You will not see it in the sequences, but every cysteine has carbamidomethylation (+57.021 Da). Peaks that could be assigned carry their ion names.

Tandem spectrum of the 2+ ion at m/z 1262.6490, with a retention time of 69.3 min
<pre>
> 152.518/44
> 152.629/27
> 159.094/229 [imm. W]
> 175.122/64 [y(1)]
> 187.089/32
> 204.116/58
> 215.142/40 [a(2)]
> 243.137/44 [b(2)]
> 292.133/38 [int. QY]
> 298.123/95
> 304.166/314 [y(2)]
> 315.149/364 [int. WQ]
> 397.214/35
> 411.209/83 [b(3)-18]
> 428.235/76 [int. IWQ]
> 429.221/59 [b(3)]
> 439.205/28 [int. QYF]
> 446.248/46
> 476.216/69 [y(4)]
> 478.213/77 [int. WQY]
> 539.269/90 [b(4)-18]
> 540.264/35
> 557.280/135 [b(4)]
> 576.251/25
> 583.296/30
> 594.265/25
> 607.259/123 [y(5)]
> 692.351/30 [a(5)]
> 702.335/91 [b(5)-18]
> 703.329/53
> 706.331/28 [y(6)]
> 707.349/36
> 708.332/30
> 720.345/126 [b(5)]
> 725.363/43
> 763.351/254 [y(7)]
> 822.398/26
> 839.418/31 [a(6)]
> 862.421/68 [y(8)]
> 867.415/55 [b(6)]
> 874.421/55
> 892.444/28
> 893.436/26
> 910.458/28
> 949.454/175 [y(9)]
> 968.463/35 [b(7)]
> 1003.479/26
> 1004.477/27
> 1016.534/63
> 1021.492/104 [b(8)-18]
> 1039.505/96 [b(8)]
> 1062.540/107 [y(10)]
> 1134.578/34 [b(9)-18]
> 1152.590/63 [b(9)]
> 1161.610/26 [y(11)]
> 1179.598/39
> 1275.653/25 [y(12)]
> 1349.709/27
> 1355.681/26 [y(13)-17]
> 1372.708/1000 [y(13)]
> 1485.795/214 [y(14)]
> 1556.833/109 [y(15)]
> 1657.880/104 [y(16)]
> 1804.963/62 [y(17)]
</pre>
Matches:
  EIWQYFTALPNVLSVGVMGDER (0.99)
Modifications: none
Mass error: +14.5 ppm
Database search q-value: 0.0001
From protein: GMP synthase [glutamine-hydrolyzing] (guaA, A0A1D2LS55)
Protein positions: 429-450

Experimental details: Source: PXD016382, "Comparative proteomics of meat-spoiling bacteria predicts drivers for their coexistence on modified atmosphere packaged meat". The sample: material: bacterial cells; medium: meat simulation medium; time: exponential growth phase. Proteins were subjected to digestion with trypsin. For these measurements the instrument was Q Exactive HF-X and fragmentation was done by HCD.